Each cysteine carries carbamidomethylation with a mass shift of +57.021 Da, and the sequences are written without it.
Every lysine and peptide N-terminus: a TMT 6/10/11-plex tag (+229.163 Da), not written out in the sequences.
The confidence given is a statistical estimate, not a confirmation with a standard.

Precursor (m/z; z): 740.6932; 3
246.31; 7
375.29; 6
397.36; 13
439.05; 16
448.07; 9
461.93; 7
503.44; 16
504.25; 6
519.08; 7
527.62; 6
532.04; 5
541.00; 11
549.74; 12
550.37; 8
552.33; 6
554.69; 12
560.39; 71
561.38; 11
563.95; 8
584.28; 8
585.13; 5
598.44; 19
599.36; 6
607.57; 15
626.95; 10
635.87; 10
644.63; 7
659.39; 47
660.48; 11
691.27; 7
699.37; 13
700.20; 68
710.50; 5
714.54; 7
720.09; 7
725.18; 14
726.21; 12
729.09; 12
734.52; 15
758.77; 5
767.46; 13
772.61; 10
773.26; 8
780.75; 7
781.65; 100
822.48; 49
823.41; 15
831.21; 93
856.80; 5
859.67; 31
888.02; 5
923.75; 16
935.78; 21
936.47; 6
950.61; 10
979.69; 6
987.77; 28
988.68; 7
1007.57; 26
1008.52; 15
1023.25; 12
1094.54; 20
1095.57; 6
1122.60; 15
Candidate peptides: {"NAHSATTWS[Formyl]GQYVGGAEAR": 0.30, "NAHSAT[Formyl]TWSGQYVGGAEAR": 0.30, "NAHS[Formyl]ATTWSGQYVGGAEAR": 0.15, "NAHSATT[Formyl]WSGQYVGGAEAR": 0.10}
Protein: Streptavidin (P22629)
Residues: 109-127
Organism: Streptomyces avidinii
Explained peaks (best match): 246.31 y2+, 375.29 y3+, 503.44 y5+, 560.39 y6+, 659.39 y7+, 822.48 y8+, 950.61 y9+, 1007.57 y10+, 1122.60 y11+, 552.33 b3+, 710.50 b5+, 607.57 b9++, 635.87 b10++, 700.20 b11++, 781.65 b12++, 831.21 b13++, 859.67 b14++, 888.02 b15++, 923.75 b16++, 598.44 b9-H2O++, 772.61 b12-H2O++, 397.36 b2-H2O+ or b6-H2O++, 561.38 y6+ 13C, 660.48 y7+ 13C, 823.41 y8+ 13C, 1008.52 y10+ 13C

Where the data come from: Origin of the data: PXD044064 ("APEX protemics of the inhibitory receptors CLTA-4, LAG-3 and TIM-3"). The sample was prepared from Mus musculus. CL4 CTL expressing APEX2-receptor-GFP labelled with biotin-phenol/H2O2 for 30 s, quenched, lysed, streptavidin bead enrichment, tryptic digestion, TMT 6-plex labelling, LC-MS/MS on Orbitrap Fusion; seaMass quantification. Recorded for this sample: strain: CL4 TCR transgenic BALB/c; material: CD8+ cytotoxic T cells; medium: IL-2 medium; extract: streptavidin pull-down of APEX2 biotinylated proteins. The digesting enzyme was trypsin. The spectra come from Orbitrap Fusion, and fragmentation was by CID. Expect fragment mass errors of up to 0.5 m/z.